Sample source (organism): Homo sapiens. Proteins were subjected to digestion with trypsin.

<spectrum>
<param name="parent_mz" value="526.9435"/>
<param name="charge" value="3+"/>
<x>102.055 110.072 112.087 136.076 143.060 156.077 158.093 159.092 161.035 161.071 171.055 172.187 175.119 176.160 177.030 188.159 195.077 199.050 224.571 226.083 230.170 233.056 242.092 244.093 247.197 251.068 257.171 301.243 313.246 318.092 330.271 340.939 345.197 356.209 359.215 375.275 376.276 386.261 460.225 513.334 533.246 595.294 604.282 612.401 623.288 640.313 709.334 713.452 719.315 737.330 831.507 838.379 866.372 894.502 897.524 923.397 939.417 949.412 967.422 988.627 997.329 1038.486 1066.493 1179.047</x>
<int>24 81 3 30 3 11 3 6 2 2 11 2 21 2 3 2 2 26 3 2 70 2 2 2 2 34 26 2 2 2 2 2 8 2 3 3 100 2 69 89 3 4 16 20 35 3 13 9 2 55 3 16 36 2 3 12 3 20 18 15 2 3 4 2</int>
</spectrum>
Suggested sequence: [TMT6plex]-DDYNETVHK[TMT6plex]
Probability: 0.99
Mods: a TMT 6/10/11-plex tag on the N-terminus and a TMT 6/10/11-plex tag on K9; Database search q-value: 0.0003; Precursor neutral mass: 1577.809 Da
Fragment annotation:
- E immonium, 102.055
- H immonium, 110.072
- Y immonium, 136.076
- int. NE-H2O, 226.083
- tag ion, 230.170
- int. NE, 244.093
- y2(2+), 257.171
- b1, 345.197
- y1, 376.276
- b2, 460.225
- y2, 513.334
- a3, 595.294
- y3, 612.401
- b3, 623.288
- a4, 709.334
- y4, 713.452
- b4-H2O, 719.315
- b4, 737.330
- a5, 838.379
- b5, 866.372
- b6-H2O, 949.412
- b6, 967.422
- b7, 1066.493